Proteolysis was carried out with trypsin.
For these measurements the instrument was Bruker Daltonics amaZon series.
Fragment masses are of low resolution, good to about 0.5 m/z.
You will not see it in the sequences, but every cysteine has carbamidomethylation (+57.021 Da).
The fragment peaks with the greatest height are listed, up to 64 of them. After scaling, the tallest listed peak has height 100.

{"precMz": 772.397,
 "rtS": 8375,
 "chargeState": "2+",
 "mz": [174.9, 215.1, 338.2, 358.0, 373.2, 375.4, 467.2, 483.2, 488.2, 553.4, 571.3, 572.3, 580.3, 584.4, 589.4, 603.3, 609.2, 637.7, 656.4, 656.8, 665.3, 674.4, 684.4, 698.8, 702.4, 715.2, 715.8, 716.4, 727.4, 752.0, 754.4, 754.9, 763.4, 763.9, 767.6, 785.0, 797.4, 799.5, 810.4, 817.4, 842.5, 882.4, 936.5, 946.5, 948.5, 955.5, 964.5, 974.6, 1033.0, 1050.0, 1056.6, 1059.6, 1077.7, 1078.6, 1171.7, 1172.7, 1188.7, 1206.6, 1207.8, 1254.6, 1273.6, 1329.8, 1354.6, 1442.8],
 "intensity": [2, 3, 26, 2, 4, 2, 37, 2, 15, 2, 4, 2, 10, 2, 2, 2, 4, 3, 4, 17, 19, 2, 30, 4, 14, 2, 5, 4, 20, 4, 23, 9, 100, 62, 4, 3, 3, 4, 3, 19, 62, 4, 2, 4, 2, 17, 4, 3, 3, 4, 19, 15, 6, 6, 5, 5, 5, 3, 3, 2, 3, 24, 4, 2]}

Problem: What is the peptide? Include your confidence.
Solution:
  ITGTDTIDFLEYR (0.99)

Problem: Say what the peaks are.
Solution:
215.1  b2
338.2  y2
373.2  b4
467.2  y3
488.2  b5
571.3  b6-H2O
580.3  y4
589.4  b6
665.3  y11²⁺
674.4  a7
684.4  b7-H2O
702.4  b7
727.4  y5
763.4  prec-H2O²⁺
799.5  b8-H2O
817.4  b8
842.5  y6
936.5  a9
946.5  b9-H2O
955.5  y7
964.5  b9
1056.6  y8
1059.6  b10-H2O
1077.7  b10
1171.7  y9
1172.7  y9 M+1
1188.7  b11-H2O
1206.6  b11
1254.6  y10-H2O
1329.8  y11